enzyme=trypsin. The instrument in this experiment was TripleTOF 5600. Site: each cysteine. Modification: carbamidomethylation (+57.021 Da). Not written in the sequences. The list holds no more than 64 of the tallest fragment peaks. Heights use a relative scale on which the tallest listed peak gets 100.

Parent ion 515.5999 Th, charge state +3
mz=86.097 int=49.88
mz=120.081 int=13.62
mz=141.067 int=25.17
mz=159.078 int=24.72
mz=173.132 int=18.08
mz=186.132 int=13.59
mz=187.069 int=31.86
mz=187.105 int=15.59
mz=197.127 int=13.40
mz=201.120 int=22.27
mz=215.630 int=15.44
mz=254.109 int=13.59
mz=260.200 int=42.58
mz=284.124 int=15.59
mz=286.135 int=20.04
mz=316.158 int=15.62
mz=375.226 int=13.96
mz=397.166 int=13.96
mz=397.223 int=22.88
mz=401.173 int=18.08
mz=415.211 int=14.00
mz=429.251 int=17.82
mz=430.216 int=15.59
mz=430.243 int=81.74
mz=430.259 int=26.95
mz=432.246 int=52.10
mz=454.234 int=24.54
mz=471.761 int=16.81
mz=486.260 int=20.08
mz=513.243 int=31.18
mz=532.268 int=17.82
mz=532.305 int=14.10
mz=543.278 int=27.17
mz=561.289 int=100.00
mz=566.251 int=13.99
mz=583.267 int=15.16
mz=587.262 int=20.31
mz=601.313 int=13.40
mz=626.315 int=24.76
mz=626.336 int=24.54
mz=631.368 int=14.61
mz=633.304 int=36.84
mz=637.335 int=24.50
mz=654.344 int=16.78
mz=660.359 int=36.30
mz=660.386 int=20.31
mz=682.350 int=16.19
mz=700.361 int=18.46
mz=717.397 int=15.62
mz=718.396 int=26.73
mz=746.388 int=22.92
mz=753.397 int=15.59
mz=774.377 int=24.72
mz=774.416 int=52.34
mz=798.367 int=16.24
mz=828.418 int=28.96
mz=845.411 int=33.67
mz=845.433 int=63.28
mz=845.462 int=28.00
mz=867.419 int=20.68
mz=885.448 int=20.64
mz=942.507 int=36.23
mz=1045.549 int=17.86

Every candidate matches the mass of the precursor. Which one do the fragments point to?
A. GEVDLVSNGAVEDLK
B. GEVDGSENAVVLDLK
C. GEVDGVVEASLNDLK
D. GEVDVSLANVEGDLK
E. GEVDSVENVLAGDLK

D, which is GEVDVSLANVEGDLK.

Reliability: 0.99
Ions assigned: 86.097 is imm. L/I, 159.078 is a2, 187.069 is b2, 260.200 is y2, 286.135 is b3, 375.226 is y3, 401.173 is b4, 415.211 is y4-NH3, 432.246 is y4, 543.278 is y5-H2O, 561.289 is y5, 587.262 is b6, 660.359 is y6, 682.350 is b7-H2O, 700.361 is b7, 828.418 is y8-NH3, 845.433 is y8, 867.419 is b9-H2O, 885.448 is b9, 1045.549 is y10